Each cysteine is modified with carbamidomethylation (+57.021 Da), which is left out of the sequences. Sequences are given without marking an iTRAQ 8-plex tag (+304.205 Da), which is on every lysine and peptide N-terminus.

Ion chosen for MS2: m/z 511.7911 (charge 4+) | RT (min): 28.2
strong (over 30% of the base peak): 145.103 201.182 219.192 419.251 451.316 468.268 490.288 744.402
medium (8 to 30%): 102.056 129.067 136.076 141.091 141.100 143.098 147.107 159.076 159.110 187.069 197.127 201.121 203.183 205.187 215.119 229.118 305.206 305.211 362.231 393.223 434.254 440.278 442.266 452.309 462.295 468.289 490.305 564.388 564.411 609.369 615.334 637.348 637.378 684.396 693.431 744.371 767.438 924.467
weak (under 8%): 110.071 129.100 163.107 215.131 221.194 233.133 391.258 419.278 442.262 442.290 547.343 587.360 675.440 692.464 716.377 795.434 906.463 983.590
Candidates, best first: {"GGAFTGEISVEQLK": "99%"}
Mods: only the fixed ones
Intensity explained: 31%
Backbone bonds with an ion: 9 of 13
Fragment assignments: E immonium (102.06), tag ion (305.21), b1 (362.23), a2 (391.26), b2 (419.25), y1 (451.32), a3 (462.30), b3 (490.29), y2 (564.41), b4 (637.35), y3-NH3 (675.44), y3 (692.46), b6 (795.43), b7-H2O (906.46), b7 (924.47)

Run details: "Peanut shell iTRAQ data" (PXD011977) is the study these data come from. The sample originates from Arachis hypogaea. Conditions of this sample: run type: fraction series; material: shell; extract: high-pH reversed-phase peptide fraction; itraq channels: mixed treatment conditions. Protease for the digest: trypsin. Mass spectrometer used: TripleTOF 5600.